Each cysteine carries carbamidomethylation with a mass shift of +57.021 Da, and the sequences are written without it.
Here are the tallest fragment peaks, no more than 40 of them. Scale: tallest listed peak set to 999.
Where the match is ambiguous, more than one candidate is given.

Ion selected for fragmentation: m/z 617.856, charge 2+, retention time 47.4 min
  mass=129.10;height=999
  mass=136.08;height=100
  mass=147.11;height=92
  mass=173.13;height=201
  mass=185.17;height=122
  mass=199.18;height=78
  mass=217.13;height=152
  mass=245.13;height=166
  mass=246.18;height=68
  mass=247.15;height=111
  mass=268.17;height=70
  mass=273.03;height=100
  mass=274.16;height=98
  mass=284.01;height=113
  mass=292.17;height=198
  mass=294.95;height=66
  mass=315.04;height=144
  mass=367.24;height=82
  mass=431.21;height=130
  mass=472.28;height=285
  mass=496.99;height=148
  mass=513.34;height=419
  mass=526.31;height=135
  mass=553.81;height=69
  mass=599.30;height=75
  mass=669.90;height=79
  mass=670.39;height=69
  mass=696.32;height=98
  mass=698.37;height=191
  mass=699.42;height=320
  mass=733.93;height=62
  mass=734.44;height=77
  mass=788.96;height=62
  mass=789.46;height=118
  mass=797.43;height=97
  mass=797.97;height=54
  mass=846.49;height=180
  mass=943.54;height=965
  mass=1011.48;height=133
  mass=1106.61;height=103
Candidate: KYPFWPAVVK
Estimated probability: 99%
Modified residues: none
Calculated mass: 1233.6910 Da
Intensity explained: 70%
Organism: Homo sapiens
Precursor neutral mass: 1233.697 Da
Residues whose order the peaks leave open: P6-V8
What each peak is: y1 147.11, y2 246.18, y5 513.34, y6 699.42, y7 846.49, y8 943.54, y8(2+) 472.28, y9 1106.61, y9(2+) 553.81, b2 292.17, y1-H2O 129.10, b2-H2O 274.16, int. PF-CO 217.13, int. PF 245.13, int. PAV 268.17, int. PAVV 367.24, int. PFW 431.21, int. PFWPA 599.30, int. PFWPAV 698.37, immonium Y 136.08

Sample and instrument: Species sampled: Homo sapiens. Cleavage enzyme: trypsin. Precursor fragmentation: HCD.